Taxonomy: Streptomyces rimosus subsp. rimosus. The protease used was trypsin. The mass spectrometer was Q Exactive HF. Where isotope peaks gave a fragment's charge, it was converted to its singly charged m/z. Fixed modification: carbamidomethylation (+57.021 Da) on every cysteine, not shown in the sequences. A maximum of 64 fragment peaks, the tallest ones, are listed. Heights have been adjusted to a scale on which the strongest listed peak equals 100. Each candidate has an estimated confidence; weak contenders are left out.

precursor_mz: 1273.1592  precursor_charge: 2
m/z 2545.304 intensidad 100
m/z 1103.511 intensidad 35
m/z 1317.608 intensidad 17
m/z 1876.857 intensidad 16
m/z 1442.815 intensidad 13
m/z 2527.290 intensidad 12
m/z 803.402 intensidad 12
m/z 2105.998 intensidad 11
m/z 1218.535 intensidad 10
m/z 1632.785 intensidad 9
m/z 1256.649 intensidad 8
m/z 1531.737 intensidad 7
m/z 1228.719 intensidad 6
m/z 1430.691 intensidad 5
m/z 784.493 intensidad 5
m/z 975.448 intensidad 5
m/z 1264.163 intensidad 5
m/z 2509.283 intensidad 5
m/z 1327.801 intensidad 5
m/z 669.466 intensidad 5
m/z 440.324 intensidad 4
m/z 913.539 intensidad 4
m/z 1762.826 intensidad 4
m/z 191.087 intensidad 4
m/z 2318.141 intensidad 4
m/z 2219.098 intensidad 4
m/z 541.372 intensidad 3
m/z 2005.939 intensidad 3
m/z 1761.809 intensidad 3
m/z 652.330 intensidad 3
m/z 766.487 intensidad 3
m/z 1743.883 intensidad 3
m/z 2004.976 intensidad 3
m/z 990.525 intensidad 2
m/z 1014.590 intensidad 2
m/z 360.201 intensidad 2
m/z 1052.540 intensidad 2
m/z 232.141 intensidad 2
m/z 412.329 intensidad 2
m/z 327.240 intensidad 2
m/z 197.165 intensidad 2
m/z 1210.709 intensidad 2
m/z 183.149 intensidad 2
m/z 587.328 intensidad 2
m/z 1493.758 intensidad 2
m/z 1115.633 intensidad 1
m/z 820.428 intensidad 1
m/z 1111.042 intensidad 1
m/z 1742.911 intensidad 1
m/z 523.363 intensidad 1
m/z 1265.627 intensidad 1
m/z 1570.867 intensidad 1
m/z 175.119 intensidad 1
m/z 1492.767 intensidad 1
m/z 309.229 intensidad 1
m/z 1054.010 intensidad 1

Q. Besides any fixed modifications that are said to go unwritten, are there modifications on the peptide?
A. The answer is no.

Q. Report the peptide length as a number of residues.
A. 24 amino acid residues.

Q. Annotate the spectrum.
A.
175.119 → y1 +R
232.141 → y2 +G
360.201 → y3 +Q
587.328 → y5 +QV
803.402 → y7 +SE
975.448 → y9 +GD
1103.511 → y11 +GA
1218.535 → y12 +D
1317.608 → y13 +V
1430.691 → y14 +I
1531.737 → y15 +T
1632.785 → y16 +T
1876.857 → y18 +DE
2105.998 → y20 +TK
2219.098 → y21 +I
2318.141 → y22 +V
327.240 → b3 +KVV
440.324 → b4 +I
541.372 → b5 +T
669.466 → b6 +K
784.493 → b7 +D
913.539 → b8 +E
1014.590 → b9 +T
1115.633 → b10 +T
1228.719 → b11 +I
1442.815 → b13 +VD
1570.867 → b15 +GA
1742.911 → b17 +GD
309.229 → b3-H2O
523.363 → b5-H2O
766.487 → b7-H2O
1210.709 → b11-H2O
412.329 → a4
1264.163 → precursor-H2O(2+)
2545.304 → precursor

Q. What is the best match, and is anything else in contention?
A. KVVITKDETTIVDGAGDSEQVQGR
Estimated confidence: almost certain, 99%

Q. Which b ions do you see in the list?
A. b3, b4, b5, b6, b7, b8, b9, b10, b11, b13, b15 and b17.

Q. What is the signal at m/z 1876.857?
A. m/z 1876.857 is identified as y18, representing the last 18 residues (DETTIVDGAGDSEQVQGR), charge 1+.

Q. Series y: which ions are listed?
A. y1, y2, y3, y5, y7, y9, y11, y12, y13, y14, y15, y16, y18, y20, y21 and y22.